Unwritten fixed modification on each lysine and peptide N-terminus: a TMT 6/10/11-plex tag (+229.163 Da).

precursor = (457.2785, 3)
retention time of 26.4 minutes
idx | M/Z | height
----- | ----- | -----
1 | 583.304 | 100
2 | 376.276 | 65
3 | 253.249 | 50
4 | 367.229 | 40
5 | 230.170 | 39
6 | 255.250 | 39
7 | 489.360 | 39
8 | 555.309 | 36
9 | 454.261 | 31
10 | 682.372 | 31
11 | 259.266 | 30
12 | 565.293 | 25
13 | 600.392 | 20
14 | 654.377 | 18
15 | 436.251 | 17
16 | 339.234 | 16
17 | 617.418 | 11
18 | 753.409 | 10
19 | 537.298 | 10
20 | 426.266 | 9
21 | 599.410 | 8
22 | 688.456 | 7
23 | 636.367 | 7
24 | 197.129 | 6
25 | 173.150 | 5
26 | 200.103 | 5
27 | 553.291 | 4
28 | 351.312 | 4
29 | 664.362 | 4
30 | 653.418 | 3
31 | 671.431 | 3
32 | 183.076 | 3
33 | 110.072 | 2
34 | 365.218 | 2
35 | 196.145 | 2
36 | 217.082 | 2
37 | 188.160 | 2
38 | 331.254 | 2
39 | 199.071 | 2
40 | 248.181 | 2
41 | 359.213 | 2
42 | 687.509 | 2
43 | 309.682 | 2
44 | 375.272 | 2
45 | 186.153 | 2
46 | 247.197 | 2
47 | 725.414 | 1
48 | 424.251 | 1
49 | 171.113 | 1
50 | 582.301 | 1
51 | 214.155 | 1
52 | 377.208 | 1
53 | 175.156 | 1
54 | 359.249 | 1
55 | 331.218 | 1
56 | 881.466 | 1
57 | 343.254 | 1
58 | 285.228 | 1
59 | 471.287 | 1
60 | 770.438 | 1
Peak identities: 376.276 y1 +K, 489.360 y2 +I, 617.418 y3 +Q, 688.456 y4 +A, 367.229 b1 +H, 454.261 b2 +S, 583.304 b3 +Q(+0.98), 682.372 b4 +V, 753.409 b5 +A, 377.208 b5²⁺, 881.466 b6 +Q, 359.249 y1-NH3, 599.410 y3-H2O, 600.392 y3-NH3, 671.431 y4-NH3, 436.251 b2-H2O, 565.293 b3-H2O, 664.362 b4-H2O, 339.234 a1, 426.266 a2, 555.309 a3, 654.377 a4, 725.414 a5, 171.113 internal VA, 199.071 internal SQ(+0.98)-H2O, 200.103 internal AQ, 217.082 internal SQ(+0.98), 110.072 imm. H, 230.170 whole tag
Interpretation: HSQ(+0.98)VAQIK
ID confidence: 0.99
Mods: deamidation on Q3; Intensity explained: 74%; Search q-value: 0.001

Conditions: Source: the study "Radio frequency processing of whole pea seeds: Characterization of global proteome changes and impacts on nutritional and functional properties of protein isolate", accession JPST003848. The sample under study is from Lathyrus oleraceus subsp. oleraceus. Enzymatic digestion was performed using trypsin. The data come from Q Exactive.